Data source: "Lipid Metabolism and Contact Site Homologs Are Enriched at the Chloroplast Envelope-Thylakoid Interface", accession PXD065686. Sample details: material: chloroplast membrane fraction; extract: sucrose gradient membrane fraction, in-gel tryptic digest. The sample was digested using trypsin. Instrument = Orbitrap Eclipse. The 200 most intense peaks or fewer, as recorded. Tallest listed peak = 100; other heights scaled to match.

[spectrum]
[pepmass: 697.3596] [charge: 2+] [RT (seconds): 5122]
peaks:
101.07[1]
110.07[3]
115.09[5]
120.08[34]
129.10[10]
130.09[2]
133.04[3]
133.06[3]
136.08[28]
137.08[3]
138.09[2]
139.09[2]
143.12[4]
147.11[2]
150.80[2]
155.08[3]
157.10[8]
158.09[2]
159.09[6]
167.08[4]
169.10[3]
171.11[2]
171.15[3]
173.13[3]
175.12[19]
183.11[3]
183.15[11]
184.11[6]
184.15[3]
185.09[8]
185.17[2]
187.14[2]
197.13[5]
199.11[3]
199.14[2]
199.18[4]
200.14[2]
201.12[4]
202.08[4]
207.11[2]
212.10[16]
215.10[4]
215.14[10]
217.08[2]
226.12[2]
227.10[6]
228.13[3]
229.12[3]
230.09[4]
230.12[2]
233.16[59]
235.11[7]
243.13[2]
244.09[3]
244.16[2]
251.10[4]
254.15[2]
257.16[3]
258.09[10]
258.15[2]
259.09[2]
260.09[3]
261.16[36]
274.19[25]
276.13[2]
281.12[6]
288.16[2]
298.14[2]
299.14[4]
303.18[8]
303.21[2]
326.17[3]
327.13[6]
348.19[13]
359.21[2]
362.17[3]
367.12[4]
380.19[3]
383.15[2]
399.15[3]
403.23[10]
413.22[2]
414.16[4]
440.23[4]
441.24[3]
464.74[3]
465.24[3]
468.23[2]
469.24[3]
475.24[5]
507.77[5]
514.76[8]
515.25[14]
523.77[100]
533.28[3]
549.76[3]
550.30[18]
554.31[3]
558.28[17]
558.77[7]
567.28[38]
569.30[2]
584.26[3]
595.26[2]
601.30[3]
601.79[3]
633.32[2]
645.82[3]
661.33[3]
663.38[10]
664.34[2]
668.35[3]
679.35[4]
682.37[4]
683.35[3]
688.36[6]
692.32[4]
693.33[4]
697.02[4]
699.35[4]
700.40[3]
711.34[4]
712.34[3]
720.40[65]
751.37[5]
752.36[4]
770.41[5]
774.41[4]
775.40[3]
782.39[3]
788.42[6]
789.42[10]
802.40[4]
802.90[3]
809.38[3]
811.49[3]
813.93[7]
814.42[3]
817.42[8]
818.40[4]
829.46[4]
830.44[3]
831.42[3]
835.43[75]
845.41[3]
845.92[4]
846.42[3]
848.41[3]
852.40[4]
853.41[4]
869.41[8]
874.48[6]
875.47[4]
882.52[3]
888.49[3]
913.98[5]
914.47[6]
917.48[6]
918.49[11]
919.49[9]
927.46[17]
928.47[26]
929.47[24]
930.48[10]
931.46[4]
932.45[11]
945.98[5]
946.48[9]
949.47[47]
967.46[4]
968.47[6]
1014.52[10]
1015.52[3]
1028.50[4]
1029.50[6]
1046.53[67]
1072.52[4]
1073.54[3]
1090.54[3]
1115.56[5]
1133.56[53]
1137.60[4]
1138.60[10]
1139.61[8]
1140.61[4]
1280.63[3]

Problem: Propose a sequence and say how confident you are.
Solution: {"LFSPNN(deam)GLFEVR": "99%"}

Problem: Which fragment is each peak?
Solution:
523.77 → y9++
835.43 → y7
1046.53 → y9
720.40 → y6
233.16 → a2
1133.56 → y10
949.47 → y8
567.28 → y10++
261.16 → b2
120.08 → imm F
274.19 → y2
175.12 → y1
550.30 → y4
558.28 → y10-H2O++
212.10 → internal-PN
515.25 → y9-NH3++
348.19 → b3
932.45 → y8-NH3
403.23 → y3
663.38 → y5
185.09 → internal-SP
514.76 → y9-H2O++
817.42 → y7-H2O
157.10 → internal-SP-CO
558.77 → y10-NH3++
235.11 → internal-FS
281.12 → internal-SPN-H2O
1029.50 → y9-NH3
327.13 → internal-PNN(deam)
184.11 → internal-PN-CO
475.24 → y8++
167.08 → internal-SP-H2O
201.12 → internal-EV-CO
414.16 → internal-SPNN(deam)
931.46 → y8-H2O
299.14 → internal-SPN
818.40 → y7-NH3
143.12 → internal-GL-CO
229.12 → internal-EV
257.16 → y2-NH3
1280.63 → y11
171.11 → internal-GL
207.11 → internal-FS-CO
158.09 → y1-NH3

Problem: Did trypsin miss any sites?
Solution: Count: 0.